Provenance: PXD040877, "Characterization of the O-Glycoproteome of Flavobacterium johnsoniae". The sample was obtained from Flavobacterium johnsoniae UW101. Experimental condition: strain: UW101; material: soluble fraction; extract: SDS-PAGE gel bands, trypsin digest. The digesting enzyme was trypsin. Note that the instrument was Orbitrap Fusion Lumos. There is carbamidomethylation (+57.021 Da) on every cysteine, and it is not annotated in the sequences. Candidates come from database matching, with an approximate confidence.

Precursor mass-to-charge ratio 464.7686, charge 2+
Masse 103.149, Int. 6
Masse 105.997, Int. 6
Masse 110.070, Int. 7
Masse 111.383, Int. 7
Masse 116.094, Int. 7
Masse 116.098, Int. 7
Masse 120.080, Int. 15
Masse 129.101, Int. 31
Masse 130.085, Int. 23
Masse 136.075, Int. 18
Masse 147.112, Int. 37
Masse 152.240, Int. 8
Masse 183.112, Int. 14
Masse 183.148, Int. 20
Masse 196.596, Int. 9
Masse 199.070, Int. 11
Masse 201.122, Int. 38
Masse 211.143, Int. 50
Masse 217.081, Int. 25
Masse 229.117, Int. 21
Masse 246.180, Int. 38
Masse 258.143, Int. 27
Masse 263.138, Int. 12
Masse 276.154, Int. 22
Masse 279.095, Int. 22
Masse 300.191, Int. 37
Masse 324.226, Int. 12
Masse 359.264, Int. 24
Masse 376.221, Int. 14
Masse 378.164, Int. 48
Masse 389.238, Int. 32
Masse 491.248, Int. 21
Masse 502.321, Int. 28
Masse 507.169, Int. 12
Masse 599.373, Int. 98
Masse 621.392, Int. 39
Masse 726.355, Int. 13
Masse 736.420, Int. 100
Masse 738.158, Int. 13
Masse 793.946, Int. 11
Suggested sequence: ESLPLIEK
Confidence in the match: 99%
Calculated mass: 927.5277 Da; Mass error: -5.4 ppm; Intensity explained: 39%; Bond coverage: 6 of 7; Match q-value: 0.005; Species: Flavobacterium johnsoniae; Precursor neutral mass: 927.523 Da; Order taken from the database: E1-S2
Peaks accounted for: y1-H2O = 129.101, y1-NH3 = 130.085, y1 = 147.112, b2-H2O = 199.070, b2 = 217.081, y2-H2O = 258.143, y2 = 276.154, y5++ = 300.191, LPL internal = 324.226, y3 = 389.238, y4 = 502.321, y5 = 599.373